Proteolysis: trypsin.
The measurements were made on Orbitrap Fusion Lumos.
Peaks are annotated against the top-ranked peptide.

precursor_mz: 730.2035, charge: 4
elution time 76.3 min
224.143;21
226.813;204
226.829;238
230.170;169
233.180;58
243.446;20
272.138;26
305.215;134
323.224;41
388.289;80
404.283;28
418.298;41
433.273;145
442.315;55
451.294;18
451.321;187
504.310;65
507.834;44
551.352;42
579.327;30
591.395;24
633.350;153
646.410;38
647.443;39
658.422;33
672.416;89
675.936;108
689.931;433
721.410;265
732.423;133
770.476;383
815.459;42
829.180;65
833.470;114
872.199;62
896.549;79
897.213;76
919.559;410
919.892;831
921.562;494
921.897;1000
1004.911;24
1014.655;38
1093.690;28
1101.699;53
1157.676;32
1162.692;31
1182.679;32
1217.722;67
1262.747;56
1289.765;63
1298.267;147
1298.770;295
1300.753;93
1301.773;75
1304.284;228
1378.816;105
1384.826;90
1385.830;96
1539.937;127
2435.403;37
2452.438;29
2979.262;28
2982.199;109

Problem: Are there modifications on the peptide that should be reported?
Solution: Yes, this peptide carries a TMTpro tag on the N-terminus, a TMTpro tag on K7, a TMTpro tag on K14 and a TMTpro tag on K15.

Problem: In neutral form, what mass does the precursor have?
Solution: Applying (m/z − 1.00728) × 4 yields 2916.785 Da.

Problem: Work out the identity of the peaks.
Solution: tag ion (305.215); b(1) (433.273); y(2)++ (442.315); y(1) (451.321); b(2) (504.310); y(3)++ (507.834); y(4)++ (551.352); b(3) (633.350); internal TLK(+304.21) (647.443); y(6)++ (672.416); b(7)++ (689.931); b(4) (732.423); y(8)++ (770.476); b(5)-H2O (815.459); y(14)+++ (829.180); b(5) (833.470); y(3) (1014.655); y(11)++ (1093.690); y(4) (1101.699); y(8) (1539.937)

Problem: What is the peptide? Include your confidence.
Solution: (+304.21)-QAEVTLK(+304.21)PVLESMK(+304.21)K(+304.21) (confidence 0.99)